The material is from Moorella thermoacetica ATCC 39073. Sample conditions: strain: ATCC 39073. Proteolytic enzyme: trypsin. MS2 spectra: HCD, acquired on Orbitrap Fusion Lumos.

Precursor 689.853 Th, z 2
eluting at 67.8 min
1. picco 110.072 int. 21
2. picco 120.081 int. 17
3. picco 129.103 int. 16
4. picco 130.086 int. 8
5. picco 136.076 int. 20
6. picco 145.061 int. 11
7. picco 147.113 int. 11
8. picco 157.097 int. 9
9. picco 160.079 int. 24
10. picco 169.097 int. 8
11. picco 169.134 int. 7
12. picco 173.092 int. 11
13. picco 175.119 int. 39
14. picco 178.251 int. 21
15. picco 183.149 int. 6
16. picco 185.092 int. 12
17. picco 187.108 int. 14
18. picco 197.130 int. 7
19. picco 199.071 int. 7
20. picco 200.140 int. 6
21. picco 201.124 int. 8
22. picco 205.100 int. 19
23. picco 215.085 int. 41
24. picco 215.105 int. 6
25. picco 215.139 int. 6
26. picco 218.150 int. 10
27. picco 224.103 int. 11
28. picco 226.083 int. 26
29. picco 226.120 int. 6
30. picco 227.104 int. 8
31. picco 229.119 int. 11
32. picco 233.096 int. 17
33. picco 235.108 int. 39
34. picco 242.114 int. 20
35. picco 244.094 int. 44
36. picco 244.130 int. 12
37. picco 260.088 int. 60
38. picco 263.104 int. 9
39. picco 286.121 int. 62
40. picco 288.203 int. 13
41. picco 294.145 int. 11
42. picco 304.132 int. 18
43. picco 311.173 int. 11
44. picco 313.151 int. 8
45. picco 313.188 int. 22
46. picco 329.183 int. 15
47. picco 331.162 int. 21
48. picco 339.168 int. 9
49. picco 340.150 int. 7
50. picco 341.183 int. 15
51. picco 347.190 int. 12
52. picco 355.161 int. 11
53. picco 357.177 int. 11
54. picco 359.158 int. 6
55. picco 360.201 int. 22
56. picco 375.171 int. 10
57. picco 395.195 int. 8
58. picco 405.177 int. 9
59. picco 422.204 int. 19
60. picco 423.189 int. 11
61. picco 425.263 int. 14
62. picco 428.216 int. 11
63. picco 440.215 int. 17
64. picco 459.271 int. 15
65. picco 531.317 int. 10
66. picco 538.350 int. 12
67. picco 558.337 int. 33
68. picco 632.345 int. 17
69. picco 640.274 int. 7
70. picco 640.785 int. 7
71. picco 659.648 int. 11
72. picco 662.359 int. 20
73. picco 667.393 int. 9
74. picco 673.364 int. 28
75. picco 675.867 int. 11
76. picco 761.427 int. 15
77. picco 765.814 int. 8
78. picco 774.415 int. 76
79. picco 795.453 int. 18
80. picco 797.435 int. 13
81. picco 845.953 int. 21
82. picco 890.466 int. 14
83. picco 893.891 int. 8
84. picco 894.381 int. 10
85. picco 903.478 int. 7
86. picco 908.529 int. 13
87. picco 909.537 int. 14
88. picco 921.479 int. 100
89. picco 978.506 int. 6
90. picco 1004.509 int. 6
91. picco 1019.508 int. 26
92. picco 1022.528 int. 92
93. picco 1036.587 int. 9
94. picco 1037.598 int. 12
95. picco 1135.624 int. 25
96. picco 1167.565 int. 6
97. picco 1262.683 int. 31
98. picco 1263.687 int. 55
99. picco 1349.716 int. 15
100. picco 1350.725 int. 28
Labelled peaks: 120.081 is immonium F, 175.119 is y1+, 226.083 is b2-H2O+, 244.094 is b2+, 329.183 is a3+, 339.168 is b3-H2O+, 340.150 is b3-NH3+, 357.177 is b3+, 360.201 is y3+, 440.215 is b4-H2O+, 459.271 is y4+, 558.337 is y5+, 673.364 is y6+, 774.415 is y7+, 903.478 is y8-H2O+, 921.479 is y8+, 1004.509 is y9-H2O+, 1019.508 is b9+, 1022.528 is y9+, 1135.624 is y10+
Potential peptides: {"ENLTFTDVVGQR": "very strong"}
Elemental formula: C59H95N17O21 | Calculated mass: 1377.6888 Da | Share of listed intensity explained: 34% | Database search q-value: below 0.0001 | Residues the ladder does not order: E1-N2, G10-Q11